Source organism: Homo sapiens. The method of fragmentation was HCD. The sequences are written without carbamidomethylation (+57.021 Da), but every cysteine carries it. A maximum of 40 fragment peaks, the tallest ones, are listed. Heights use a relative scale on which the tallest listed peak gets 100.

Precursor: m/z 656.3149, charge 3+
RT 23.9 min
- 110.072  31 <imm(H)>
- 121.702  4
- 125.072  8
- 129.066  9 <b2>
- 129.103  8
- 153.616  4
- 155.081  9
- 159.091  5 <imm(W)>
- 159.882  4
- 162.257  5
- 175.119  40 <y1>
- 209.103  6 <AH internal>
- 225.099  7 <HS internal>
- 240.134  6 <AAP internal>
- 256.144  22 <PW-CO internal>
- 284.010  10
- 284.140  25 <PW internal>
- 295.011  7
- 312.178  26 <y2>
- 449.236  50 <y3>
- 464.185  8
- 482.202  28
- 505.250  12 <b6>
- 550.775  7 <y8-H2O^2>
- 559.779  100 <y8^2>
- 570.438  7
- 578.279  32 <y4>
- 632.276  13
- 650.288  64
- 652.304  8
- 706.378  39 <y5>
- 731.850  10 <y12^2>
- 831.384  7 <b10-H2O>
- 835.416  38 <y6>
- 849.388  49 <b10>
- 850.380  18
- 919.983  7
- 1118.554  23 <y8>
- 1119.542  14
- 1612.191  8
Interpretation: GAAPAHSAADPWEKEHHR
Certainty: 0.99
Modified residues: none
Mass error: +1.8 ppm
Protein: Protein PIMREG (PIMREG, Q9BSJ6)
Location: 145-162
Observed mass: 1965.923 Da
Order not shown by the fragments: G1-A2, A3-H6, S7-D10, P11-W12